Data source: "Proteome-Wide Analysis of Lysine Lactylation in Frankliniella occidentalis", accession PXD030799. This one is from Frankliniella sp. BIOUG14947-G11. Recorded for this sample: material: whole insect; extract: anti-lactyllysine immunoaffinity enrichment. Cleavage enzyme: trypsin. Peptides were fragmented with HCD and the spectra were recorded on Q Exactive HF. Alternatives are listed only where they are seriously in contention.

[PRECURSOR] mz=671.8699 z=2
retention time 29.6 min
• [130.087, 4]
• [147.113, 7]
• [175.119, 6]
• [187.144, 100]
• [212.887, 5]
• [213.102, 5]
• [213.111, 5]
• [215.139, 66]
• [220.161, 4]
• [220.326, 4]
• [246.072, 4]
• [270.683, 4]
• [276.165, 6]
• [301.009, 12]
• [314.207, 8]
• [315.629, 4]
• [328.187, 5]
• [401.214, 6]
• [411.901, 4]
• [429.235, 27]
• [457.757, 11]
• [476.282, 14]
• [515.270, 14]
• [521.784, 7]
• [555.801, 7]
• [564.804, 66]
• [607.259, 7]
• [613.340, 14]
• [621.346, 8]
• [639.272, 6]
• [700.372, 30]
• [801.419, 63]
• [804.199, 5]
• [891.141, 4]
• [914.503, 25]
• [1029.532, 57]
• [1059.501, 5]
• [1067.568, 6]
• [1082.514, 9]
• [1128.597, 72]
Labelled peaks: 175.12: y1 | 187.14: a2 | 215.14: b2 | 276.17: y2 | 314.21: b3 | 328.19: internal IVD | 401.21: y6++ | 429.24: b4 | 457.76: y7++ | 476.28: y3 | 515.27: y8++ | 555.80: y9-H2O++ | 564.80: y9++ | 613.34: y4 | 621.35: y10++ | 700.37: y5 | 801.42: y6 | 914.50: y7 | 1029.53: y8 | 1067.57: b9 | 1128.60: y9
Plausible peptides:
  TIVDITSHK[Lactyl]TR - 0.90
PTMs: lactylation on K9
Theoretical neutral mass: 1341.7252 Da
Error: +0.0 ppm
Bonds covered: 10 of 10
Observed mass: 1341.725 Da